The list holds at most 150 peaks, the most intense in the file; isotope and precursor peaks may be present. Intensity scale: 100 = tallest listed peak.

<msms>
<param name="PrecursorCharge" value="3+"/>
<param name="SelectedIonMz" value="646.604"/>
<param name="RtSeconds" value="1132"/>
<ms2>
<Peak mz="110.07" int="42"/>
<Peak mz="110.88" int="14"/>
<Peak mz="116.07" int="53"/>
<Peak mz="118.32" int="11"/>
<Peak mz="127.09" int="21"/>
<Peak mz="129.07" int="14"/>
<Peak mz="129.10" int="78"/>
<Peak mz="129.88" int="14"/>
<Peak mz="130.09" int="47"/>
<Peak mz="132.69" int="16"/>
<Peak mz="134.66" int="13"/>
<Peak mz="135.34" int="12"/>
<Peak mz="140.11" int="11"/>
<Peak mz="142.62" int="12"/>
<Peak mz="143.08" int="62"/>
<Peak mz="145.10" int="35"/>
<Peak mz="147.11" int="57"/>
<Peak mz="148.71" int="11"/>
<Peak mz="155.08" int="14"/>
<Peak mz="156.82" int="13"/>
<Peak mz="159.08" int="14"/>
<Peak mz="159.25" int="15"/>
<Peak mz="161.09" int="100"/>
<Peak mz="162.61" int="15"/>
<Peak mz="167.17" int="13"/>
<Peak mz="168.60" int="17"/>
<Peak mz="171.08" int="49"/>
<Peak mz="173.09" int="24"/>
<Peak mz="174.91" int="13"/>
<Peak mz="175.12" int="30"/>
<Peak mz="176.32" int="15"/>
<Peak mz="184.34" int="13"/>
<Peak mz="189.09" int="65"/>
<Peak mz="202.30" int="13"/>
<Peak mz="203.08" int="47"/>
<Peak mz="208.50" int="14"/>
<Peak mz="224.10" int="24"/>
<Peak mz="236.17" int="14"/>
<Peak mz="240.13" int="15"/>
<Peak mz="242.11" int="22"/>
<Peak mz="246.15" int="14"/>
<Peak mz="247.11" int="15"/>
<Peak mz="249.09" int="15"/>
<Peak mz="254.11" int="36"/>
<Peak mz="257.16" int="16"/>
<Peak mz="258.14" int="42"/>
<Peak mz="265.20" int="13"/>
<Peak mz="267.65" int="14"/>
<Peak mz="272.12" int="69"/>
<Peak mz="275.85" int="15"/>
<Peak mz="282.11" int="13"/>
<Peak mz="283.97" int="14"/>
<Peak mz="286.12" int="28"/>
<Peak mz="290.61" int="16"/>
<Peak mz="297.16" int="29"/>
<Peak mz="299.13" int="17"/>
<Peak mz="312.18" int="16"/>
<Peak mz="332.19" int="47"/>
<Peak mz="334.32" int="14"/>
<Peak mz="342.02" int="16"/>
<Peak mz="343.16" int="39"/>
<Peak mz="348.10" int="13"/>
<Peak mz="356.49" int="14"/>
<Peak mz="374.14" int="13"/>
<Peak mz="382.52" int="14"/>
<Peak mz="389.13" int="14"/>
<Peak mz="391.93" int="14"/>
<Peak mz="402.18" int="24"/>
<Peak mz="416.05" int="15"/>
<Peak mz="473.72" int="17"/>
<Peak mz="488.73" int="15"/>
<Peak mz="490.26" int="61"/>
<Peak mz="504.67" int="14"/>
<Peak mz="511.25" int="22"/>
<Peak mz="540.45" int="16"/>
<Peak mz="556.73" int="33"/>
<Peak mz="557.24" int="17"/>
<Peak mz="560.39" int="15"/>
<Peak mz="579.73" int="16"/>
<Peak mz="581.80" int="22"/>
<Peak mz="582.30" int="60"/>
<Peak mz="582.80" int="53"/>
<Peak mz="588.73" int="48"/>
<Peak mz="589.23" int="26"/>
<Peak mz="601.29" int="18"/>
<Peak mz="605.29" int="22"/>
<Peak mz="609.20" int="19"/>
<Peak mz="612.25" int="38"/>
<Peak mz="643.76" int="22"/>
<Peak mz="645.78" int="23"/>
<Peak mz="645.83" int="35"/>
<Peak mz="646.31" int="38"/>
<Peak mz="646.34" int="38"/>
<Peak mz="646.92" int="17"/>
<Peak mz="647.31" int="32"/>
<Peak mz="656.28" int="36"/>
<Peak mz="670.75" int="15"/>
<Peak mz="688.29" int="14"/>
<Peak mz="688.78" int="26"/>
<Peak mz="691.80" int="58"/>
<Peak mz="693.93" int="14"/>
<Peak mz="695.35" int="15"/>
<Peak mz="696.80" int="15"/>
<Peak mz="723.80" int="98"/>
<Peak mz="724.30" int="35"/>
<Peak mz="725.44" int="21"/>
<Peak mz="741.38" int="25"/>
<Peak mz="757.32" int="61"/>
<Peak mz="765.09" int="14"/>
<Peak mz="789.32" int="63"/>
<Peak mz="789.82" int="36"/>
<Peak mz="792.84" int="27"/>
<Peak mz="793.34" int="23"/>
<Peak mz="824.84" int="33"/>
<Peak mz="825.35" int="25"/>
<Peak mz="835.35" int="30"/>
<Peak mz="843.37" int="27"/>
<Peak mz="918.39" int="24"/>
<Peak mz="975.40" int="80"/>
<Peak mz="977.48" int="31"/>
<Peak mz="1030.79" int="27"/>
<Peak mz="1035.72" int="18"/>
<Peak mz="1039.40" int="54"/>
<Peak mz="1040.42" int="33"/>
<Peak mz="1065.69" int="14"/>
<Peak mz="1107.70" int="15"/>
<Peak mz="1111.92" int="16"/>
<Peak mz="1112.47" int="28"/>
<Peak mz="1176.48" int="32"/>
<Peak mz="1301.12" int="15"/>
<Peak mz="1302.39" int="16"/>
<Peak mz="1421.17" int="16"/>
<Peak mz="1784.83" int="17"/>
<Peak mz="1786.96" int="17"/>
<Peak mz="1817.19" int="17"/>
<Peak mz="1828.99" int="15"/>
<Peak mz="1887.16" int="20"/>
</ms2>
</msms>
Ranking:
1. TSTAMAAQHGM[+15.9949]DDDGTGQK (confidence 99%)
Mods: oxidation on M11
Calculated monoisotopic mass: 1936.7891 Da
Source protein: Gelsolin (GSN, P06396)
Position in protein: 429-447
Organism: Homo sapiens
Neutral mass: 1936.790 Da
Order not fixed by the main ion series: T1-S2, A6-Q8, G10-M11, G15-T16, G17-Q18
Ion assignments:
161.09	a2
723.80	y14++
975.40	y10-CH4SO
129.10	y1-H2O
272.12	b3-H2O
189.09	b2
789.32	y15++
757.32	y15-CH4SO++
490.26	y5
691.80	y14-CH4SO++
147.11	y1
1039.40	y10
171.08	b2-H2O
588.73	y11++
130.09	y1-NH3
332.19	y3
110.07	Imm-H
258.14	y2-NH3
343.16	b4-H2O
789.82	y15++ isotope
724.30	y14++ isotope
824.84	y16++
556.73	y11-CH4SO++
835.35	y8
792.84	y16-CH4SO++
589.23	y11++ isotope
825.35	y16++ isotope
402.18	int. MAAQ
793.34	y16-CH4SO++ isotope
605.29	y6
643.76	y12-H2O++
557.24	y11-CH4SO++ isotope
257.16	y2-H2O
579.73	y11-H2O++
389.13	int. DDGT

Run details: The sample is from Homo sapiens. Peptides were fragmented with HCD.